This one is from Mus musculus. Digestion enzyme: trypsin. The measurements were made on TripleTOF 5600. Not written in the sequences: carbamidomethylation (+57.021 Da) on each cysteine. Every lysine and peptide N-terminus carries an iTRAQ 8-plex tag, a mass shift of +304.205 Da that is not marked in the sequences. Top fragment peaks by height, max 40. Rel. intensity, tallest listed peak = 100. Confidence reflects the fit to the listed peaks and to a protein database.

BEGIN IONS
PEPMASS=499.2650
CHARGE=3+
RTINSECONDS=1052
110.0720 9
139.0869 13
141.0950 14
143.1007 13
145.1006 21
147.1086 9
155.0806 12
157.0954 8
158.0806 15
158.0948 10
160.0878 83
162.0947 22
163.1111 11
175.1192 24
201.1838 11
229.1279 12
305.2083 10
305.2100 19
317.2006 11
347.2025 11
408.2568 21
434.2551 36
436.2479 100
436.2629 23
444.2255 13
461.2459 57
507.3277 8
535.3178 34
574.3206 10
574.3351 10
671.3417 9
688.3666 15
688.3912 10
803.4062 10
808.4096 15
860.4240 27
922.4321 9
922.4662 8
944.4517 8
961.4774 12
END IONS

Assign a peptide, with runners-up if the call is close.
MVTGDNINTAR (0.99)

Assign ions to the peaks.
y1-NH3 158.0948; y1 175.1192; y2-NH3 229.1279; intact tag 305.2100; y3 347.2025; a1 408.2568; b1 436.2479; y4-NH3 444.2255; y4 461.2459; a2 507.3277; b2 535.3178; y5 574.3351; y6-NH3 671.3417; y6 688.3666; y7 803.4062; b5 808.4096; y8 860.4240; b6 922.4662; y9-NH3 944.4517; y9 961.4774

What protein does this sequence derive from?
Plasma membrane calcium-transporting ATPase 2 (Atp2b2, Q9R0K7), residues 684 to 694; the same sequence is also encoded elsewhere (other genes: 2).

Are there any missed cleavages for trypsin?
The peptide contains none.

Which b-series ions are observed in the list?
b1, b2, b5 and b6.

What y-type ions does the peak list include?
y1, y3, y4, y5, y6, y7, y8 and y9.